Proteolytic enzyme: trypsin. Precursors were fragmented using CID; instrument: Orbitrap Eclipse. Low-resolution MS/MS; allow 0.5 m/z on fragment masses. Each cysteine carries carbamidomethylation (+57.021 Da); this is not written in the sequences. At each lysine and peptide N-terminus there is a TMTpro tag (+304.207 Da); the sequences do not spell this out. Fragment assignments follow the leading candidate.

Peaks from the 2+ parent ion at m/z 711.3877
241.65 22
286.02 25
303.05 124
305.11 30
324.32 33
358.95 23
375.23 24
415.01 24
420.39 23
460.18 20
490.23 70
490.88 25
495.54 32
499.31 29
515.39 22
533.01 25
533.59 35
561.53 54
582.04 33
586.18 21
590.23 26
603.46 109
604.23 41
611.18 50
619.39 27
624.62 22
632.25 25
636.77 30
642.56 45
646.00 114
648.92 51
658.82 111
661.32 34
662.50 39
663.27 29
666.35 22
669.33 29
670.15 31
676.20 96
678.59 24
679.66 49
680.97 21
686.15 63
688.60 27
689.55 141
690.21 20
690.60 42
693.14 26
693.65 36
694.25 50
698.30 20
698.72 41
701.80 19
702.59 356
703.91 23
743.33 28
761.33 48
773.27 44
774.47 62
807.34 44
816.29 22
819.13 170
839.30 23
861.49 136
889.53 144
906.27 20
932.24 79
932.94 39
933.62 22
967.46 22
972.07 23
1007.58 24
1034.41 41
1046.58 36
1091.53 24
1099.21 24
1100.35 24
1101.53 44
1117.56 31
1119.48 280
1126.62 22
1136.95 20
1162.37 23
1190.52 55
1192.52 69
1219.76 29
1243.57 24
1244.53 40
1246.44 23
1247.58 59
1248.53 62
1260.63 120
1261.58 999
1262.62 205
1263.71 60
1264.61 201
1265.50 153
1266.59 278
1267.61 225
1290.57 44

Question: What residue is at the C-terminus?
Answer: Arginine (R)

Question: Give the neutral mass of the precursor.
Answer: Mass (neutral) 1420.761 Da, computed as (m/z − 1.00728) × 2.

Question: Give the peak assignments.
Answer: 702.59 parent-H2O^2; 1119.48 b8; 889.53 b6; 861.49 y7; 303.05 y2; 490.23 b2; 774.47 y6; 1247.58 b9; 761.33 b5; 1101.53 b8-H2O; 661.32 y5; 743.33 b5-H2O

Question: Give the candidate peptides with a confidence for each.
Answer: GQASLQTEQR - near certain, 99%